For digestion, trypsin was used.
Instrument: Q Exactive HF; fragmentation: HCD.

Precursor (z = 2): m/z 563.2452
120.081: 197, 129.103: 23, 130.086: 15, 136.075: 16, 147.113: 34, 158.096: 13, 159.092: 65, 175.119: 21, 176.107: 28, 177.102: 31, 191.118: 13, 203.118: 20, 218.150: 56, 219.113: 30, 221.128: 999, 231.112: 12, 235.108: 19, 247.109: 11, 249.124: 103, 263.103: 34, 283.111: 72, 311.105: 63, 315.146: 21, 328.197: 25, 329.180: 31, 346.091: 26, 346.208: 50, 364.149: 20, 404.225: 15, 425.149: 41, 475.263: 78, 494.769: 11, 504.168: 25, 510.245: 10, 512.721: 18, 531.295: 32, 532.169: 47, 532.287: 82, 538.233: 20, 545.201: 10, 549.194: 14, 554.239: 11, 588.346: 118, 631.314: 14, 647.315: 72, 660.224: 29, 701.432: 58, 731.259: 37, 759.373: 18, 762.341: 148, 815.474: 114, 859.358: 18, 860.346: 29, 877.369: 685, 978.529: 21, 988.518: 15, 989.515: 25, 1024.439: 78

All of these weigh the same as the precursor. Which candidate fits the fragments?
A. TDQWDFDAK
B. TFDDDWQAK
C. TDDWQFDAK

B. Matched b and y fragment ions: 4 for A, 11 for B and 4 for C.

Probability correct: 0.99
Peak labels: 120.08 (immonium F), 129.10 (y1-H2O), 130.09 (y1-NH3), 147.11 (y1), 159.09 (immonium W), 218.15 (y2), 221.13 (a2), 231.11 (b2-H2O), 235.11 (int. FD-CO), 249.12 (b2), 263.10 (int. FD), 315.15 (int. WQ), 328.20 (y3-H2O), 329.18 (y3-NH3), 346.09 (int. DDD), 346.21 (y3), 364.15 (b3), 512.72 (y8++), 532.17 (int. DDDW), 532.29 (y4), 545.20 (int. DDWQ), 554.24 (precursor-H2O++), 647.32 (y5), 762.34 (y6), 859.36 (y7-H2O), 860.35 (y7-NH3), 877.37 (y7), 1024.44 (y8)
Likely interfering peptide: M[Oxidation]YNIIATQR, charge 2, m/z 563.29; its peaks: 175.12 (y1), 311.11 (b2), 404.23 (y3), 425.15 (b3), 475.26 (y4), 538.23 (b4), 588.35 (y5), 701.43 (y6), 815.47 (y7)